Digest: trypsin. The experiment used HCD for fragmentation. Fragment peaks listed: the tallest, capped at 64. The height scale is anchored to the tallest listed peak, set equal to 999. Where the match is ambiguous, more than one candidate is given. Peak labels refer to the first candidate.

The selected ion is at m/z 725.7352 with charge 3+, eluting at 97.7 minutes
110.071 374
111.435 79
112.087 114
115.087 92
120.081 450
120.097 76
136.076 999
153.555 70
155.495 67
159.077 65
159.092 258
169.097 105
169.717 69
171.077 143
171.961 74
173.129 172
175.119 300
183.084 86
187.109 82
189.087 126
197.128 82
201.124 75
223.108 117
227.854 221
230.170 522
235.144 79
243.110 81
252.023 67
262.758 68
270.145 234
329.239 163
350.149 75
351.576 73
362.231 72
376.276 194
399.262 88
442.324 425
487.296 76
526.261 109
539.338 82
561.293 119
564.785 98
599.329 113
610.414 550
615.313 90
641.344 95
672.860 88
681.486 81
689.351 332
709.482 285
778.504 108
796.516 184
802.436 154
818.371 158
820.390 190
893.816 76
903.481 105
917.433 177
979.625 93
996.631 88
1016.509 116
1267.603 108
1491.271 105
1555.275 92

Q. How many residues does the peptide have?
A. Number of residues: 17.

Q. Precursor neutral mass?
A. Neutral mass: 2174.184 Da; formula: (m/z − 1.00728) × 3.

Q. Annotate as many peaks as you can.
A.
y(1)+ +R: 175.12
y(4)+ +YTS: 526.26
y(6)+ +YE: 818.37
y(7)+ +V: 917.43
y(8)+ +V: 1016.51
b(1)+ +[+229.1629]-V: 329.24
b(2)+ +L: 442.32
b(4)+ +PA: 610.41
b(5)+ +V: 709.48
b(6)+ +S: 796.52
b(8)+ +IS: 996.63
b(6)-H2O+: 778.50
a(5)+: 681.49
imm R-NH3: 112.09
imm Y: 136.08
tag ion: 230.17

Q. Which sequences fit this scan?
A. [+229.1629]-VLPAVSISYVVYEYTSR - almost certain

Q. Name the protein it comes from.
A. RE56970p (SCaMC, Q9VTX3), residues 340 to 356.

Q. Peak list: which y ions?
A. y1, y4, y6, y7 and y8.

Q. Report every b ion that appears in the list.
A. b1, b2, b4, b5, b6 and b8.